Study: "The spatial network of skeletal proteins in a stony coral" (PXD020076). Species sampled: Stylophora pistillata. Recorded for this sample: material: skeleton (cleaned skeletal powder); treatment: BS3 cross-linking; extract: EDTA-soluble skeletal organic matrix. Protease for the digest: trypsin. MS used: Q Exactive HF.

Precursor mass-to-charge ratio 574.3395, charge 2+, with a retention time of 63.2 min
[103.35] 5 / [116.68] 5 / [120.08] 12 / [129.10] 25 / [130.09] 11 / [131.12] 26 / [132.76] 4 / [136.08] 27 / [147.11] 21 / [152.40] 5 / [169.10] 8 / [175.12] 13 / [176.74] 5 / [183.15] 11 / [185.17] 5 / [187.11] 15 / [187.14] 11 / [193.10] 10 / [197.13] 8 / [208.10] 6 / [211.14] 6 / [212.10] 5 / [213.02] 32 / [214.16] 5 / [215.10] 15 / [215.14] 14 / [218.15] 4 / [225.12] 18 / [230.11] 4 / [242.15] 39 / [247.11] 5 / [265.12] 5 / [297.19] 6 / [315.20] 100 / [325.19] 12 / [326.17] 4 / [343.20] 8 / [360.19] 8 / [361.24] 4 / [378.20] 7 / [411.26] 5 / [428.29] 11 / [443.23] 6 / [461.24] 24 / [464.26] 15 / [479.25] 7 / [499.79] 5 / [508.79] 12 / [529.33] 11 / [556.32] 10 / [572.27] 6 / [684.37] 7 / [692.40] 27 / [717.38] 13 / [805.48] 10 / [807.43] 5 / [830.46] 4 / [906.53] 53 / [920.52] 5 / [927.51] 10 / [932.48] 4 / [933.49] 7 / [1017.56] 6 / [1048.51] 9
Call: IQTIYTIPAK
P(correct): 99%
Mods: none
Elemental formula: C54H90N12O15
Theoretical neutral mass: 1146.6649 Da
Mass error: -0.4 ppm
Explained intensity: 64%
From protein: Protocadherin Fat 4 (Fat4, A0A2B4S1B7)
Position in protein: 348-357
Order taken from the database: I1-Q2
Peak assignments:
y1: 147.11
y2: 218.15
y3: 315.20
y4: 428.29
y5: 529.33
y6: 692.40
y7: 805.48
y8: 906.53
b2: 242.15
b3: 343.20
y1-18: 129.10
y1-17: 130.09
y3-18: 297.19
y4-17: 411.26
y9-17: 1017.56
y9-18^2+: 508.79
b2-17: 225.12
b3-18: 325.19
b3-17: 326.17
a2: 214.16
internal PA: 169.10
internal IP-28: 183.15
internal TI-28: 187.14
internal TI-18: 197.13
internal IP: 211.14
internal QT-18: 212.10
internal TI: 215.14
internal QT: 230.11
internal YT-18: 247.11
internal YT: 265.12
internal TIY-18: 360.19
internal TIY: 378.20
internal TIYT: 479.25
immonium Y: 136.08